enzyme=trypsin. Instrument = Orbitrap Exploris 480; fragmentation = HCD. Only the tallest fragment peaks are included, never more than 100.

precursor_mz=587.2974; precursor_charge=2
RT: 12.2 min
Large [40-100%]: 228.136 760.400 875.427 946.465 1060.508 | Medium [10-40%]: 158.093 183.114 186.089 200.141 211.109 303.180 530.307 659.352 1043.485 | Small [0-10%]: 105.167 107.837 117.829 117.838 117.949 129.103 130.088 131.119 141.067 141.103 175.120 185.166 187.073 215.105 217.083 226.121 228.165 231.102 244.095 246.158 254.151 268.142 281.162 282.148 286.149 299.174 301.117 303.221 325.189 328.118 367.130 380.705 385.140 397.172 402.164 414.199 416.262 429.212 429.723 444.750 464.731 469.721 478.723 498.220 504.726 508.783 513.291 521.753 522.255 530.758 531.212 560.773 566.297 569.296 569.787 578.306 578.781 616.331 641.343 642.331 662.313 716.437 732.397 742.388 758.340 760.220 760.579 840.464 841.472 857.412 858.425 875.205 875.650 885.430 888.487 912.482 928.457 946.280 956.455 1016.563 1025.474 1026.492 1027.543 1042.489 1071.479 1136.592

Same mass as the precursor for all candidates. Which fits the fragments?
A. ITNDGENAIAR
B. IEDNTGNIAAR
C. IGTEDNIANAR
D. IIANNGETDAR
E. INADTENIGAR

Answer: E (INADTENIGAR).

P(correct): 90%
Labelled peaks: y1-17 (158.093) | y1 (175.120) | internal NA (186.089) | internal AD (187.073) | a2 (200.141) | b2-17 (211.109) | internal DT (217.083) | b2 (228.136) | internal EN (244.095) | y2 (246.158) | b3-18 (281.162) | b3-17 (282.148) | y3-17 (286.149) | b3 (299.174) | internal NAD (301.117) | y3 (303.180) | y7^2+ (380.705) | b4-17 (397.172) | internal NADT (402.164) | b4 (414.199) | y4 (416.262) | y8-18^2+ (429.212) | y9-18^2+ (464.731) | b5-17 (498.220) | y10-18^2+ (521.753) | y5 (530.307) | y10^2+ (530.758) | precursor-17^2+ (578.781) | y6-18 (641.343) | y6-17 (642.331) | y6 (659.352) | y7-18 (742.388) | b7 (758.340) | y7 (760.400) | y8-18 (857.412) | y8 (875.427) | y9-18 (928.457) | y9 (946.465) | y10-18 (1042.489) | y10-17 (1043.485) | y10 (1060.508)